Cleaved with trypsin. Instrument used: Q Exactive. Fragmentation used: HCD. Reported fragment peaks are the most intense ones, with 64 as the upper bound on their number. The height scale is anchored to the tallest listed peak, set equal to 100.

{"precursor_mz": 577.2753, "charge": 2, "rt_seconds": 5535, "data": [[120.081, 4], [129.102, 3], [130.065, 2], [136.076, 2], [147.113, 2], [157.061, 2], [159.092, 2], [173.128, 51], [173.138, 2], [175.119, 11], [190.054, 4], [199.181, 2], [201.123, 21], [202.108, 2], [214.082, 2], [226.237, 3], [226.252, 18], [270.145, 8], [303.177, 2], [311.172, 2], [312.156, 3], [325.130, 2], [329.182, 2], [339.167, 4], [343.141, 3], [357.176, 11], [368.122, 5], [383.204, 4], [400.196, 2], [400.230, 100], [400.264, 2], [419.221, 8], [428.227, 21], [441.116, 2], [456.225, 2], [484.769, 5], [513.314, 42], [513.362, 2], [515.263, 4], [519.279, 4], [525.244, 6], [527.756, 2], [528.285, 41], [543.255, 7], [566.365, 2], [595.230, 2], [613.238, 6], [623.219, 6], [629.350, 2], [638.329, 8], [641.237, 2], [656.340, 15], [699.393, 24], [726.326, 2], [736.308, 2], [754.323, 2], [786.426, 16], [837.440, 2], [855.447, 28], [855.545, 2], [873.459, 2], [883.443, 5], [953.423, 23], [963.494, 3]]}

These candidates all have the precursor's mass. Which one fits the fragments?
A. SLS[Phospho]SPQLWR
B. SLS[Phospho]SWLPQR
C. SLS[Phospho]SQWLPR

Chosen: B (SLS[Phospho]SWLPQR). Matched b and y ions per candidate: 6 for A, 11 for B and 6 for C.

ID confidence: 0.99
Annotated peaks: 159.092 = imm(W), 173.128 = a2, 175.119 = y1, 201.123 = b2, 270.145 = b3-H3PO4, 303.177 = y2, 357.176 = b4-H3PO4, 368.122 = b3, 383.204 = y3-NH3, 400.230 = y3, 428.227 = y7-H3PO4++, 441.116 = int. S[Phospho]SW, 484.769 = y8-H3PO4++, 513.314 = y4, 525.244 = y8-NH3++, 528.285 = precursor-H3PO4++, 543.255 = b5-H3PO4, 613.238 = a5, 623.219 = b5-H2O, 641.237 = b5, 656.340 = b6-H3PO4, 699.393 = y5, 726.326 = a6, 736.308 = b6-H2O, 754.323 = b6, 786.426 = y6, 855.447 = y7-H3PO4, 953.423 = y7